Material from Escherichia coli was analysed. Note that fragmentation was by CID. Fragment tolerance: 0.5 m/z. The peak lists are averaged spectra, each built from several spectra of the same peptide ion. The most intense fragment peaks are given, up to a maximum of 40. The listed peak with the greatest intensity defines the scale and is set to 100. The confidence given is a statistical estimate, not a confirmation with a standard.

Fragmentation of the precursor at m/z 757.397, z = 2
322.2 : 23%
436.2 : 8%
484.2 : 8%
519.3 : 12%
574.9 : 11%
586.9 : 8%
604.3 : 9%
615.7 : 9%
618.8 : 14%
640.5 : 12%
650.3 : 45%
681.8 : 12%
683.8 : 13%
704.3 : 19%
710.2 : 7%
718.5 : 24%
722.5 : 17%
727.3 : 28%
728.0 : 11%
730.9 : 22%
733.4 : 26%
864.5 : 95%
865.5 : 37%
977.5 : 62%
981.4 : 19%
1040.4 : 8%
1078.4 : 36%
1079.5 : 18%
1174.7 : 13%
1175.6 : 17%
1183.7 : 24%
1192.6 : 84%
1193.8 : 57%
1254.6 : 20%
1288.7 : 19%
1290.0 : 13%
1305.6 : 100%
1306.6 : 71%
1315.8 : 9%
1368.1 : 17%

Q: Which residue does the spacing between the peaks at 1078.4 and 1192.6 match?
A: The two peaks differ by 114.2; this matches asparagine (N), residue mass 114.0.

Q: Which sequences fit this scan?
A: AHLNTLMAEMAALK (confidence 0.99)

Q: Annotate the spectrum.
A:
1305.6 y12+
864.5 y8+
1192.6 y11+
1306.6 y12+ iso1
977.5 y9+
650.3 b6+
865.5 y8+ iso1
1078.4 y10+
733.4 y7+
1183.7 b11+
322.2 b3+
1254.6 b12+
1288.7 y12-NH3+
981.4 b9+
1079.5 y10+ iso1
1175.6 y11-NH3+
519.3 b5-H2O+
436.2 b4+

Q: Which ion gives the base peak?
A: m/z 1305.6 corresponds to y12+, i.e. the last 12 residues (LNTLMAEMAALK), charge 1+.

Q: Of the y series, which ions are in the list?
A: y7, y8, y9, y10, y11 and y12.